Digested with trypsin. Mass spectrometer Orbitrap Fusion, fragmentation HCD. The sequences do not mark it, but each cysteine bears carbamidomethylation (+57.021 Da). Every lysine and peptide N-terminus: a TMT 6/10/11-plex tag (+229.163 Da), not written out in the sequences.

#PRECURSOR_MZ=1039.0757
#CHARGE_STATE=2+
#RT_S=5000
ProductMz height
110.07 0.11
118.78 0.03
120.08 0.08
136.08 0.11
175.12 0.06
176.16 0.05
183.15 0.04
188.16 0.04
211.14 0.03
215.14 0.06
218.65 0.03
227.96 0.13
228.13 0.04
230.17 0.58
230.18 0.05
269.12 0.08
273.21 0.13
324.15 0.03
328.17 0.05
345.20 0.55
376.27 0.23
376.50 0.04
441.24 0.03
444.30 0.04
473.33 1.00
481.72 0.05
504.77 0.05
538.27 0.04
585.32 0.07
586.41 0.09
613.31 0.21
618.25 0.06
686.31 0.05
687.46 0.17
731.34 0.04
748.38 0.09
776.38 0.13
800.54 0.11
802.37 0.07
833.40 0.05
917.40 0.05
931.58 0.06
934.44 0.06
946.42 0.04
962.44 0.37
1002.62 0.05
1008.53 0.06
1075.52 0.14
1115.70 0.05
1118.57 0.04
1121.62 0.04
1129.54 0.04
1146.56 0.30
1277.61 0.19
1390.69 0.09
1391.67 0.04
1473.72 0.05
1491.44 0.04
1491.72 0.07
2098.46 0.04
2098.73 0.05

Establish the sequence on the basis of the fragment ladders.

The precursor is at m/z 1039.0757, its charge is 2+, and its neutral mass is 2076.137 Da.

y ions read from the C-terminal end; the starting point is water plus a proton (19.018):
y1 376.27: +357.25 = K(+229.16)
y2 473.33: +97.06 = P
y3 586.41: +113.08 = L/I
y4 687.46: +101.05 = T
y5 800.54: +113.08 = L/I
y6 931.58: +131.04 = M
y7 1002.62: +71.04 = A
y8 1115.70: +113.08 = L/I
Step from the final y ion to the whole peptide (MH+): 961.44 = a gap that this step does not resolve

We read the b series from the N-terminus, starting from a proton (1.007):
b1 345.20: +344.19 = D with the terminal +229.16
b? 613.31: +268.11 = maybe H + M; order not shown
b? 776.38: +163.07 = Y
b? 833.40: +57.02 = G
b? 962.44: +129.04 = E
b? 1075.52: +113.08 = L/I
b? 1146.56: +71.04 = A
b? 1277.61: +131.05 = M
b? 1390.69: +113.08 = L/I
b? 1491.72: +101.03 = T
Difference between MH+ less water and the last b ion: 567.41 = a gap that this step does not resolve

The steps fix D<gap 268.11>YGELAMLTLPK, where a mass stands for residues that they leave open. L = Leu or Ile.

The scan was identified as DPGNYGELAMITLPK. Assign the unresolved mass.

PGN weighs 268.117, for the gap of 268.11.
Peptide mass: 2076.133 Da (calculated).

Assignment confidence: 0.99
Fragment annotation:
  136.08 imm Y
  183.15 internal LP-CO
  211.14 internal LP
  215.14 internal IT
  230.17 tag ion
  269.12 internal PGN
  345.20 b1
  376.27 y1
  473.33 y2
  585.32 a4
  586.41 y3
  613.31 b4
  618.25 internal PGNYGE
  687.46 y4
  748.38 a5
  776.38 b5
  800.54 y5
  833.40 b6
  931.58 y6
  934.44 a7
  962.44 b7
  1002.62 y7
  1075.52 b8
  1115.70 y8
  1118.57 a9
  1129.54 b9-NH3
  1146.56 b9
  1277.61 b10
  1390.69 b11
  1473.72 b12-H2O
  1491.72 b12